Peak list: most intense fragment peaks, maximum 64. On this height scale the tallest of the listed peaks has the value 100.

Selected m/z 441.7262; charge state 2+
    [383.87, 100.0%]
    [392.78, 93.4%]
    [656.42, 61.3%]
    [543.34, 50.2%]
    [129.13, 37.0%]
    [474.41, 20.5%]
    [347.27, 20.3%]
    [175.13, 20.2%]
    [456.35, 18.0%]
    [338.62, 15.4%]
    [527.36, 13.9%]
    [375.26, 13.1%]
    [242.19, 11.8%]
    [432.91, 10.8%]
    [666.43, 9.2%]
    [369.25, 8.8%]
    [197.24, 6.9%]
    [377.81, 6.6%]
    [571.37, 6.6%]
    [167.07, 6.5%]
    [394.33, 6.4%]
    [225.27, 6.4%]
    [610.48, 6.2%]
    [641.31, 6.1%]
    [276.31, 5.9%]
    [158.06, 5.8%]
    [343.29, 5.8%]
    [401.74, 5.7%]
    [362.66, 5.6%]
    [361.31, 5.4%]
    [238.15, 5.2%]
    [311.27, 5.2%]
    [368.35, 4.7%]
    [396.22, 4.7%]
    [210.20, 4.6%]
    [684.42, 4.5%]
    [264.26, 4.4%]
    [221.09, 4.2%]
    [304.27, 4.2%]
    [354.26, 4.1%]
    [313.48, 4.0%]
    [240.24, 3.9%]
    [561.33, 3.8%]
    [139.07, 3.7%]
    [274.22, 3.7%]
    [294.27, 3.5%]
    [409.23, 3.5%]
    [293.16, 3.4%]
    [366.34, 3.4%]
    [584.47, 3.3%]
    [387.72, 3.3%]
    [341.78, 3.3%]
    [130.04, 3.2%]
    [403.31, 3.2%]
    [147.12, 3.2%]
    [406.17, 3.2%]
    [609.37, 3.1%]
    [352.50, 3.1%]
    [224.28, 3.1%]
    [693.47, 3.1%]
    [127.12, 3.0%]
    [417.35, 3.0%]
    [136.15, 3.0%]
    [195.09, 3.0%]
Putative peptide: KLS[Phospho]GLER [0.90]
Modifications: phosphorylation on S3; Precursor mass error: +0.8 ppm; Intensity explained: 46%; Neutral mass: 881.438 Da
Peaks accounted for:
  175.13 y1
  224.28 b2-18
  225.27 b2-17
  242.19 b2
  304.27 y2
  311.27 b3-98
  368.35 b4-98
  392.78 parent-98(2+)
  409.23 b3
  417.35 y3
  432.91 parent-18(2+)
  456.35 y4-18
  474.41 y4
  543.34 y5-98
  561.33 b5-18
  610.48 b6-98
  641.31 y5
  656.42 y6-98

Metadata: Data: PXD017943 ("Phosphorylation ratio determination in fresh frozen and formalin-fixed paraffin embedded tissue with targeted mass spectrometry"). organism=Homo sapiens. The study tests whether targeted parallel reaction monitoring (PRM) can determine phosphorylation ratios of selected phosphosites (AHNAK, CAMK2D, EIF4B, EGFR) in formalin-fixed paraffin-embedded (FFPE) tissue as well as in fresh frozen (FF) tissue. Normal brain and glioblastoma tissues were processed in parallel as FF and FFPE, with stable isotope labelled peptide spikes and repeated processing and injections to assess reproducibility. Sample conditions: material: formalin-fixed paraffin-embedded brain tissue; clinical group: glioblastoma multiforme. Acquired on Orbitrap Fusion Lumos. Fragment m/z values are accurate only to about 0.5.